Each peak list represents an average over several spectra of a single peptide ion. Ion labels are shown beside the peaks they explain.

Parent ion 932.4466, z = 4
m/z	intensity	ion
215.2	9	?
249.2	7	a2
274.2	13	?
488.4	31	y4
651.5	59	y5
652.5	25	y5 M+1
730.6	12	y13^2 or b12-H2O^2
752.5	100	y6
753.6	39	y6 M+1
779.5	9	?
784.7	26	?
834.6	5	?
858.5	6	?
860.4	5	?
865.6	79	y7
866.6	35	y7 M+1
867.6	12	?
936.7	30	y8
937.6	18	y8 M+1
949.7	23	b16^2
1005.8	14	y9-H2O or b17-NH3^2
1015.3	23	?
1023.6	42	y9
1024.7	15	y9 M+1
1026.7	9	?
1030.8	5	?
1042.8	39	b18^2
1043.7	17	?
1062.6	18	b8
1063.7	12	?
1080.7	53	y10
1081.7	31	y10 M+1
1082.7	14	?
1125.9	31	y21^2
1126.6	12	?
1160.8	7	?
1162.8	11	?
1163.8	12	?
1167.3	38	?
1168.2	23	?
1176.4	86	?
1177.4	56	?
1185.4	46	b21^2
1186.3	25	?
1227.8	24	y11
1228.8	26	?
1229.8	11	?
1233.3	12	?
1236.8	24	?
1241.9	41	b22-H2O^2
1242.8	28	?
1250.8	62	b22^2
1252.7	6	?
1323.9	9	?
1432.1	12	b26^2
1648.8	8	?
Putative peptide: YLYNHQNEDGGWGLHIEGPSTMFGSALTYVTLR
How sure: fairly confident
Modified residues: none
Formula: C168H244N44O51S
Calculated monoisotopic mass: 3725.7573 Da
Matched intensity: 61%
Residues whose order the peaks leave open: Y1-E8, D9-W12, G13-I16, E17-G18, P19-T21, V30-R33

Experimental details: Organism: Zea mays. Acquired with HCD fragmentation. Fragments were measured at unit resolution, so match them within 0.5 m/z.